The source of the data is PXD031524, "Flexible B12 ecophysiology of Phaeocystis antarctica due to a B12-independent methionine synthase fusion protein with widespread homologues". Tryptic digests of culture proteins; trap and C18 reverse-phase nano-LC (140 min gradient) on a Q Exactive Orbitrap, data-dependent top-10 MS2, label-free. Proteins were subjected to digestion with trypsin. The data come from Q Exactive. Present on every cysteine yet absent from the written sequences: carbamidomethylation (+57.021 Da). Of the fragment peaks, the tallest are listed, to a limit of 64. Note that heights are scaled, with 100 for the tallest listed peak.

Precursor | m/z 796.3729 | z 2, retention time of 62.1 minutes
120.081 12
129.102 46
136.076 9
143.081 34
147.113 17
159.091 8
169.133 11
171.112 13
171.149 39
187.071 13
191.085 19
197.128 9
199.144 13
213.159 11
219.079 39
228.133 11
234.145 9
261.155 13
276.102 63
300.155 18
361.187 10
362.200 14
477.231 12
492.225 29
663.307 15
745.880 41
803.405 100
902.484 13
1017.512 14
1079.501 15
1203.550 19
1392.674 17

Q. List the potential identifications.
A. SMGLGEDVPTLCANK, probability 0.99

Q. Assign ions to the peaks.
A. 803.405 is y7, 276.102 is b3, 129.102 is y1-H2O, 219.079 is b2, 492.225 is y4, 191.085 is a2, 1203.550 is y11, 300.155 is LGE internal, 147.113 is y1, 1017.512 is y9, 187.071 is GE internal, 902.484 is y8, 261.155 is y2, 171.112 is GL internal, 169.133 is VP-CO internal, 228.133 is GLG internal, 197.128 is VP internal

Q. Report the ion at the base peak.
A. The signal at m/z 803.405 corresponds to y7, namely the last 7 residues (PTLCANK), charge 1+.

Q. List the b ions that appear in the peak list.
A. b2 and b3.

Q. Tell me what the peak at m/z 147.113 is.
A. The annotation at m/z 147.113 is y1, which stands for the last residue (K), charge 1+.

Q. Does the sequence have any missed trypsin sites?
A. No site was missed.